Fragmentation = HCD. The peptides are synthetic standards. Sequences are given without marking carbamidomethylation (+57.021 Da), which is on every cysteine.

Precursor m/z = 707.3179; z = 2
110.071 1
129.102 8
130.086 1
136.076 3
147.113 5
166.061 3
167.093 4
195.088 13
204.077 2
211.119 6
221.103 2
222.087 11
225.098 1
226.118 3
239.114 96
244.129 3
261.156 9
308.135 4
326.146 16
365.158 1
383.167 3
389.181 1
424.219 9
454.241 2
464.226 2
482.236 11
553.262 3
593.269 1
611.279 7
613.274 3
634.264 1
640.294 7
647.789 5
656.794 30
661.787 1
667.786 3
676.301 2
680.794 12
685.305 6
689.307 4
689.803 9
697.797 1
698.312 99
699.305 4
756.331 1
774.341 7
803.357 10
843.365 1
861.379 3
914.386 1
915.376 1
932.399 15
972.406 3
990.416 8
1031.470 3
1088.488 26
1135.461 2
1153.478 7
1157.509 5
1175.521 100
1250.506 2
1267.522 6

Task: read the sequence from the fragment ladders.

Precursor record: m/z 707.3179 | charge 2+ | neutral mass 1412.621 Da.

The y ladder begins at 19.018 (water plus a proton) and is read from the C-terminus:
y1 147.113: +128.095 = K
y2 261.156: +114.043 = N
y3 424.219: +163.063 = Y
y4 553.262: +129.043 = E
y5 640.294: +87.032 = S
y6 803.357: +163.063 = Y
y7 932.399: +129.042 = E
y8 1031.470: +99.071 = V
y9 1088.488: +57.018 = G
y10 1175.521: +87.033 = S
Final y -> MH+: 238.11 = a gap that may be H + T (this step gives no order)

The b ions, taken from the N-terminus, build up from a proton (1.007):
b2 239.114: +238.107 = a gap that may be H + T (this step gives no order)
b3 326.146: +87.032 = S
b4 383.167: +57.021 = G
b5 482.236: +99.069 = V
b6 611.279: +129.043 = E
b7 774.341: +163.062 = Y
b8 861.379: +87.038 = S
b9 990.416: +129.037 = E
b10 1153.478: +163.062 = Y
b11 1267.522: +114.044 = N
(MH+ - H2O) less the final b ion: 128.10 = K

The steps fix <gap 238.107>SGVEYSEYNK, where a mass stands for residues that they leave open.

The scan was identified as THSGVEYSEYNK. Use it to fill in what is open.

238.107 Da is TH, whose residues add up to 238.107.
Its calculated mass is 1412.621 Da, and the precursor gives 1412.621.

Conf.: near certain, 99%
Marked peaks: {"y10+": 1175.521, "prec-H2O++": 698.312, "b2+": 239.114, "y11++": 656.794, "y9+": 1088.488, "b3+": 326.146, "y7+": 932.399, "b5+": 482.236, "y6+": 803.357, "y2+": 261.156, "y3+": 424.219, "b9+": 990.416, "y1-H2O+": 129.102, "b10+": 1153.478, "b6+": 611.279, "b7+": 774.341, "y5+": 640.294, "b11+": 1267.522, "a2+": 211.119, "y10-H2O+": 1157.509, "y1+": 147.113, "y11-H2O++": 647.789, "b3-H2O+": 308.135, "y8+": 1031.470, "b9-H2O+": 972.406, "Imm-Y": 136.076, "b4+": 383.167, "y2-NH3+": 244.129, "y4+": 553.262, "b8+": 861.379, "a5+": 454.241, "b5-H2O+": 464.226, "b11-NH3+": 1250.506, "b10-H2O+": 1135.461, "b2-H2O+": 221.103, "y7-NH3+": 915.376, "b7-H2O+": 756.331, "b4-H2O+": 365.158, "b6-H2O+": 593.269, "y7-H2O+": 914.386, "y1-NH3+": 130.086, "Imm-H": 110.071, "internal HS": 225.098, "b11++": 634.264, "b8-H2O+": 843.365}